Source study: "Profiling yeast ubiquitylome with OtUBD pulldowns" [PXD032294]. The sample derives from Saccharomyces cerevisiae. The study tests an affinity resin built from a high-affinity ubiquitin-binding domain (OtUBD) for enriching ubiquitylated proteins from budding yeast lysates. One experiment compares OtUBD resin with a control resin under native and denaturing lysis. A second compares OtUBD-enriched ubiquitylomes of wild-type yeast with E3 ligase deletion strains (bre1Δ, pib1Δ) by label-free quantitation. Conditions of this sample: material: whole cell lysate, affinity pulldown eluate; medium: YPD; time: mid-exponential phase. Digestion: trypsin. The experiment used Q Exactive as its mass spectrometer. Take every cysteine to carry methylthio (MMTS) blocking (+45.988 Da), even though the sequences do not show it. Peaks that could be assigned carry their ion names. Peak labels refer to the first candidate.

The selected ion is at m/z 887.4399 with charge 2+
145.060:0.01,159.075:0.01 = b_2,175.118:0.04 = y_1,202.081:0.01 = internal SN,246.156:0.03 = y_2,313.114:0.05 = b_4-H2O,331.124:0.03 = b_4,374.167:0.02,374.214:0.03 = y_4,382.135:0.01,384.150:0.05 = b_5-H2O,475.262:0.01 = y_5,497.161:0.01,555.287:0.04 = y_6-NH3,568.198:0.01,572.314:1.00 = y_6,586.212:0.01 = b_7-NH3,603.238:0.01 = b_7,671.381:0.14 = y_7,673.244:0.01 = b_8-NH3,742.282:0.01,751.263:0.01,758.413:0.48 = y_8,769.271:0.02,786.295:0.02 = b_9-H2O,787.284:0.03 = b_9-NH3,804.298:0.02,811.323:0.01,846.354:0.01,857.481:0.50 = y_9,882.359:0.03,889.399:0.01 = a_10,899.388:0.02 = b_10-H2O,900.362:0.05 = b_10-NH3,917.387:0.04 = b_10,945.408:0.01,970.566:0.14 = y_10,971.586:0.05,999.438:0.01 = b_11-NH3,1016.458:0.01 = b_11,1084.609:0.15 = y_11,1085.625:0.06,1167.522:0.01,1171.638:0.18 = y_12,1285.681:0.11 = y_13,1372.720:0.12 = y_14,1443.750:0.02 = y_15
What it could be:
#1 ASN[Deamidated]GASNSNIVSVPTGAAR	0.98
Mods: deamidation on N3; Chemical formula: C71H120N24O29; Share of listed intensity explained: 92%; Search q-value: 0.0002; Source protein: Protein LDB19 (LDB19, Q12502)